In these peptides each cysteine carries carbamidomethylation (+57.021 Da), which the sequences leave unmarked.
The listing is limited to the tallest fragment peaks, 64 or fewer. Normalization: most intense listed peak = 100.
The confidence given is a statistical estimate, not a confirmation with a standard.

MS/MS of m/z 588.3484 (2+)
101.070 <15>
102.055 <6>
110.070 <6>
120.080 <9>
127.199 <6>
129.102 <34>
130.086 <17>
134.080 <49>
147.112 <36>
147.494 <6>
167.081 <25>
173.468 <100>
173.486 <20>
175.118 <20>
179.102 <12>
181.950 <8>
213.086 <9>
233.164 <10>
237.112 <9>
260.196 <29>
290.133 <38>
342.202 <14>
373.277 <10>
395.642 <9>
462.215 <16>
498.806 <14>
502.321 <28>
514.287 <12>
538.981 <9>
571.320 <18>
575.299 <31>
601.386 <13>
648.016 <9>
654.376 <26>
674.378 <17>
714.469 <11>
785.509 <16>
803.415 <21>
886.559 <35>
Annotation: 101.070 is Imm-Q, 102.055 is Imm-E, 110.070 is Imm-H, 129.102 is y1-H2O, 130.086 is y1-NH3, 147.112 is y1, 260.196 is y2, 342.202 is internal VEL, 373.277 is y3, 502.321 is y4, 575.299 is b5, 601.386 is y5, 674.378 is b6, 803.415 is b7
Proposed sequence: [-17.0265]-QRLHGVELLK (prob. 98%)
Elemental formula: C53H90N16O14
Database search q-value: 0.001
Protein: Transient receptor potential cation channel subfamily M member 7 (TRPM7, Q96QT4)
Location: 1367-1376
Organism: Homo sapiens
Observed mass: 1174.682 Da

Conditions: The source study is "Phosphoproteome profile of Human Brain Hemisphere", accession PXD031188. The sample analysed here came from Homo sapiens. The enzyme used for digestion was trypsin. Data were collected with HCD fragmentation on Orbitrap Fusion.